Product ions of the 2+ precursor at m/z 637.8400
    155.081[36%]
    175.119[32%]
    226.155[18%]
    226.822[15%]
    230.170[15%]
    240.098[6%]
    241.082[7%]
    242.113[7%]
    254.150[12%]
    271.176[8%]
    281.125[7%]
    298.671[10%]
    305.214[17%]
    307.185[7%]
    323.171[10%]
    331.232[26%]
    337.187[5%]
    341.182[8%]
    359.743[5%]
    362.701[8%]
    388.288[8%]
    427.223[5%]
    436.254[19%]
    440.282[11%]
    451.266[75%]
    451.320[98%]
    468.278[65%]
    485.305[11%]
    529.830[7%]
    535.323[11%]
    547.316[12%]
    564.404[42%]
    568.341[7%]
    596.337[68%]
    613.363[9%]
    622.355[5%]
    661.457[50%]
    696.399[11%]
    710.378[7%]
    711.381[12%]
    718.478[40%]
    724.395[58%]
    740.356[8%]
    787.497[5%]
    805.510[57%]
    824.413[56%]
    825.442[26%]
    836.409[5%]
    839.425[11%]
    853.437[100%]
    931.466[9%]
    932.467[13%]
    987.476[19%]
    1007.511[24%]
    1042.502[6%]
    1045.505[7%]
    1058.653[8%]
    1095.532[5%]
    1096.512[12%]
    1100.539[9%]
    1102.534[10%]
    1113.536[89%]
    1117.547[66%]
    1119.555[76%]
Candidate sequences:
1. [+304.2071]-MVSSDYLR (prob. 0.99)
Elemental formula: C49[13C]7H92N12[15N]2O17S
Monoisotopic mass: 1273.6661 Da
Explained intensity: 17%
Organism: Bdellovibrio bacteriovorus
Precursor neutral mass: 1273.665 Da
Stretches of unproven order: S4-D5
Interpreted peaks:
y1 175.119
y2-NH3 271.176
whole tag 305.214
b1 436.254
y3 451.266
b2 535.323
b3 622.355
y6 740.356
b5 824.413
y7 839.425
b6 987.476
Likely co-fragmented peptide: [+304.2071]-YQQEPGVSGPLK[+304.2071] [z=3] - y1 451.320, y2 564.404, b2 596.337, y3 661.457, y4 718.478, b3 724.395, y5 805.510, b4 853.437, b6 1007.511, y8 1058.653

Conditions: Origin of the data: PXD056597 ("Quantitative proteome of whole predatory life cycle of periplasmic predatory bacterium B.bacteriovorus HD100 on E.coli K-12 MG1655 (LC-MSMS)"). Sample from Bdellovibrio bacteriovorus HD100. Recorded for this sample: strain: HD100 and K-12 MG1655; material: cell pellet; genotype: wild type; medium: Ca/HEPES buffer. Digestion of the proteins employed trypsin. Acquired on Orbitrap Fusion Lumos.